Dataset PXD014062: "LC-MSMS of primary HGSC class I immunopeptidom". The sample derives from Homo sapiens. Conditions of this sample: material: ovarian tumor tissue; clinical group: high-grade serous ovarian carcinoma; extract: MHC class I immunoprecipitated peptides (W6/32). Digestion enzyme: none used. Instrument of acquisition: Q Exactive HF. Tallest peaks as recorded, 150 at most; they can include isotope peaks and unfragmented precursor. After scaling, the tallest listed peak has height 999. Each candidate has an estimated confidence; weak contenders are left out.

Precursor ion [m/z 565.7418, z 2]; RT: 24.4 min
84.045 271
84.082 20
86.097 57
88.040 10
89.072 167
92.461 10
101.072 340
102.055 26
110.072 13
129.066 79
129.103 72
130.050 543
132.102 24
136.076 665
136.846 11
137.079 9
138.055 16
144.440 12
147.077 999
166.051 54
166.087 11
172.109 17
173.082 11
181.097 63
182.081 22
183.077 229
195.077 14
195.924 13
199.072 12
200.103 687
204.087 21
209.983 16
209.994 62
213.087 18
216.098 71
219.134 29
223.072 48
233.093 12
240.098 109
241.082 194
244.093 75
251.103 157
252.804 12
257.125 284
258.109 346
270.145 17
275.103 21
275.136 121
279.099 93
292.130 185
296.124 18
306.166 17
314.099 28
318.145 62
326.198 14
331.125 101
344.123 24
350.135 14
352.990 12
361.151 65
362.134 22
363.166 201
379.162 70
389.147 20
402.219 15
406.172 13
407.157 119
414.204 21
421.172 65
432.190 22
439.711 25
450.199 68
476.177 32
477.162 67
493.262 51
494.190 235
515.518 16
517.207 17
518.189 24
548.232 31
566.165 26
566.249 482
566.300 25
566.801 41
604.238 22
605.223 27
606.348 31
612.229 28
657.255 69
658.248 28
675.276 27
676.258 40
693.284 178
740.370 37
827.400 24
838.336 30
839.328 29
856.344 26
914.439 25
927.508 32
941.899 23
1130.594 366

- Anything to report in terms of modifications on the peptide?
  Negative.

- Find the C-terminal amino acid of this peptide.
  Residue: glutamine (Q).

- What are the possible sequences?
  AQYSQDYQQ (confidence 99%)

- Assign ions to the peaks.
  84.045: imm. Q-NH3; 88.040: imm. D; 101.072: imm. Q; 129.066: y1-H2O; 130.050: y1-NH3; 136.076: imm. Y; 137.079: imm. Y iso1; 147.077: y1; 172.109: a2; 183.077: b2-NH3; 200.103: b2; 216.098: int SQ; 233.093: int YS-H2O; 244.093: int QD; 251.103: int YS; 257.125: y2-H2O; 258.109: y2-NH3; 275.136: y2; 279.099: int DY; 292.130: int QY; 331.125: int SQD; 361.151: int QYS-H2O; 363.166: b3; 379.162: int QYS; 407.157: int QDY; 421.172: y3-NH3; 432.190: b4-H2O; 450.199: b4; 494.190: int YSQD; 675.276: b6-H2O; 676.258: b6-NH3; 693.284: b6; 838.336: b7-H2O; 839.328: b7-NH3; 856.344: b7

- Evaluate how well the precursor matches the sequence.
  m/z calculated: 565.7411. Resulting error: +1.3 ppm.